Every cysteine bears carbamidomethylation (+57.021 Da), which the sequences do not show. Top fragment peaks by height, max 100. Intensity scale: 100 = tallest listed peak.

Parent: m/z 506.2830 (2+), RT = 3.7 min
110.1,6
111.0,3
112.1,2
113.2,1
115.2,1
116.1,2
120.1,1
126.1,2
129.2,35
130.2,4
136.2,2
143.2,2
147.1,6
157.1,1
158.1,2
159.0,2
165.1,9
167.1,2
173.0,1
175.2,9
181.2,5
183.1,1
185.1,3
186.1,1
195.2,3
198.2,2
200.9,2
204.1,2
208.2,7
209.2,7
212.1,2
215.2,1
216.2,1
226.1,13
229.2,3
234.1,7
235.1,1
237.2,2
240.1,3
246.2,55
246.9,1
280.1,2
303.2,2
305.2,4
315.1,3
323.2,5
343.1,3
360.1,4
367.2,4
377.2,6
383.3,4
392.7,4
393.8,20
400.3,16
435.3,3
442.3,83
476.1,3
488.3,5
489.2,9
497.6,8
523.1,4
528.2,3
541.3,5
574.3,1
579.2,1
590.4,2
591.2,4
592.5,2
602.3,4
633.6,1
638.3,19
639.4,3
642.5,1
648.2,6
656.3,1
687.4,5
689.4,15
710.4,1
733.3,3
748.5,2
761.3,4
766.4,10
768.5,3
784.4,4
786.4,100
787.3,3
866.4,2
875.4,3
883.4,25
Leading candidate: KPPSLQDAR (confidence 99%)
Chemical formula: C43H74N14O14
Calculated mass: 1010.5509 Da
Explained intensity: 59%
Residues whose order the peaks leave open: Q6-D7
Annotated peaks: y1-NH3 = 158.1; y1 = 175.2; b2-H2O = 208.2; b2 = 226.1; y2-NH3 = 229.2; y2 = 246.2; b3-H2O = 305.2; b3 = 323.2; y3-H2O = 343.1; y7^2 = 393.8; y8^2 = 442.3; y4 = 489.2; y5 = 602.3; y6 = 689.4; b7-H2O = 748.5; b7 = 766.4; y7-H2O = 768.5; y7 = 786.4; y7 M+1 = 787.3; y8 = 883.4

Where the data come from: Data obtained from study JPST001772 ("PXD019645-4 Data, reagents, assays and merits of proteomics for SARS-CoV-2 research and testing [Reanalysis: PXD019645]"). Proteolysis: trypsin. Note that the instrument was Orbitrap Fusion Lumos. Expect fragment mass errors of up to 0.5 m/z.